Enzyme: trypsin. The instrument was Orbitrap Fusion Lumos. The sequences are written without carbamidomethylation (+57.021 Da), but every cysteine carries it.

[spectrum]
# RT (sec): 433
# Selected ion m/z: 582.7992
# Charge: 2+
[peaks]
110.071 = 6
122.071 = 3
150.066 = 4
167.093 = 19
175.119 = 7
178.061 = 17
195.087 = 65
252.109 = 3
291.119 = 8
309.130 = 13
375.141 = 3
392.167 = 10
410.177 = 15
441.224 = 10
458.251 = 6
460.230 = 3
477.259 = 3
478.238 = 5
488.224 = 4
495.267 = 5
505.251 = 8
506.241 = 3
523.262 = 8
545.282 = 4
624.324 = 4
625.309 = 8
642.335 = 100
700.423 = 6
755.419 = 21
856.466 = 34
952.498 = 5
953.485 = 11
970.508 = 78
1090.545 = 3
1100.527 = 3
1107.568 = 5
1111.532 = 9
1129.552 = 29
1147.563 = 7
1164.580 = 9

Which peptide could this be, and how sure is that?
1. GHNTLPSPWR | 0.99

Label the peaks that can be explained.
110.071 (immonium H) | 167.093 (a2) | 175.119 (y1) | 195.087 (b2) | 252.109 (int HN) | 291.119 (b3-H2O) | 309.130 (b3) | 392.167 (b4-H2O) | 410.177 (b4) | 441.224 (y3-NH3) | 458.251 (y3) | 495.267 (a5) | 505.251 (b5-H2O) | 523.262 (b5) | 545.282 (y4) | 624.324 (y5-H2O) | 625.309 (y5-NH3) | 642.335 (y5) | 755.419 (y6) | 856.466 (y7) | 952.498 (y8-H2O) | 953.485 (y8-NH3) | 970.508 (y8) | 1090.545 (y9-NH3) | 1107.568 (y9)

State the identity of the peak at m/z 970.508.
mz=970.508; ion=y8; description=the last 8 residues (NTLPSPWR), charge 1+

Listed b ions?
b2, b3, b4 and b5.